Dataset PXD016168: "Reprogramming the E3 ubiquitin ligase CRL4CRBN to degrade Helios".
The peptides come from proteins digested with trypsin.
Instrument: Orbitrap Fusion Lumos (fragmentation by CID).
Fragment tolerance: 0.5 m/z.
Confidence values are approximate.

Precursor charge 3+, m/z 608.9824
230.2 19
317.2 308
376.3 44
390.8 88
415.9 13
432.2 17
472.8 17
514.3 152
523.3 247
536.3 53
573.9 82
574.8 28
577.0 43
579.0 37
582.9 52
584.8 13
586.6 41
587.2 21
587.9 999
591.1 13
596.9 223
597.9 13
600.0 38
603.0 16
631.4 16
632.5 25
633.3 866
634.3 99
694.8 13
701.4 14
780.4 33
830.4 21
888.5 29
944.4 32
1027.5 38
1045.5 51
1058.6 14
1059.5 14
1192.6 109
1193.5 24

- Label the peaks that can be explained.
  587.9: b8-H2O(2+), 633.3: y3, 317.2: y3(2+), 523.3: b7(2+), 596.9: b8(2+), 514.3: b7-H2O(2+), 1192.6: b8, 634.3: y3 iso1, 390.8: y4(2+), 536.3: y2, 1045.5: b7, 376.3: y1, 1027.5: b7-H2O, 780.4: y4, 944.4: b6, 1193.5: b8 iso1, 830.4: b5, 701.4: b4

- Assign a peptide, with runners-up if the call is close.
  [TMT6plex]-TQNQENTFPC[Carbamidomethyl]K[TMT6plex]
Chance of being right: 99%

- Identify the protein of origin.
  Mitotic deacetylase-associated SANT domain protein (MIDEAS, Q6PJG2), residues 1031 to 1041.

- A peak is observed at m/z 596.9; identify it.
  For m/z 596.9, the assignment is b8(2+): the first 8 residues (TQNQENTF), charge 2+.

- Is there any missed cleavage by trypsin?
  No missed cleavages.

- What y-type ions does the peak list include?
  y1, y2, y3 and y4.